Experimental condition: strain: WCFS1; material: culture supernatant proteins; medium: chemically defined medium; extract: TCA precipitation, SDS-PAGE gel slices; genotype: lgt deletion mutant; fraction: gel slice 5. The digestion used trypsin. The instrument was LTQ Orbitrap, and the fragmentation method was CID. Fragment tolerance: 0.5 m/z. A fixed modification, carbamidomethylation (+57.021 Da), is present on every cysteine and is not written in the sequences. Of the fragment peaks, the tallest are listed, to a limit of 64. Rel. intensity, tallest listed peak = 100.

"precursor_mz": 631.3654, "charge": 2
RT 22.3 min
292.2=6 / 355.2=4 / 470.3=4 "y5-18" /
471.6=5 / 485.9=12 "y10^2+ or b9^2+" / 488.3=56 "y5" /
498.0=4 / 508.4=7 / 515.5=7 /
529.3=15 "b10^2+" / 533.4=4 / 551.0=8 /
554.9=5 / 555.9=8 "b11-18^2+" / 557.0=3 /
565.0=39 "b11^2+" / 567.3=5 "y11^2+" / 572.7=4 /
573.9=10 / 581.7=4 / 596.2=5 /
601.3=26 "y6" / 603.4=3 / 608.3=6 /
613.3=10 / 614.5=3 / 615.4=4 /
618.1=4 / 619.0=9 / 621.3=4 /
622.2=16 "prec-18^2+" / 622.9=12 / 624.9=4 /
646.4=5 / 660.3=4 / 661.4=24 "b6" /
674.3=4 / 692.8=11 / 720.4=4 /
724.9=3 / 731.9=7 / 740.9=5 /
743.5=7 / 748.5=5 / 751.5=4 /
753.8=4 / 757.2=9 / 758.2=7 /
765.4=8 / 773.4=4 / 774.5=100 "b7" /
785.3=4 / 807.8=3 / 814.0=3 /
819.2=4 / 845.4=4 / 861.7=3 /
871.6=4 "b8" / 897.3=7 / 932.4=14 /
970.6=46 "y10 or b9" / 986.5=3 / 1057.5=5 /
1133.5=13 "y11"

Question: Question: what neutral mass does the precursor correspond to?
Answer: A neutral mass of 1260.716 Da follows from (m/z − 1.00728) × 2.

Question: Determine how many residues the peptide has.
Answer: Residues: 12.

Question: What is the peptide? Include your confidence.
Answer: KYKGAILPVSAD
Chance of being right: 99%

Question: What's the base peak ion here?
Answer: Assignment for m/z 774.5: b7, i.e. the first 7 residues (KYKGAIL), charge 1+.

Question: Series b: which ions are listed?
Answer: b6, b7, b8, b10 and b11.

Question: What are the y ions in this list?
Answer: y5, y6 and y11.

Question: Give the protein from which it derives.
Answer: Lipoprotein (lp_2350, F9UQQ2), residues 263 to 274.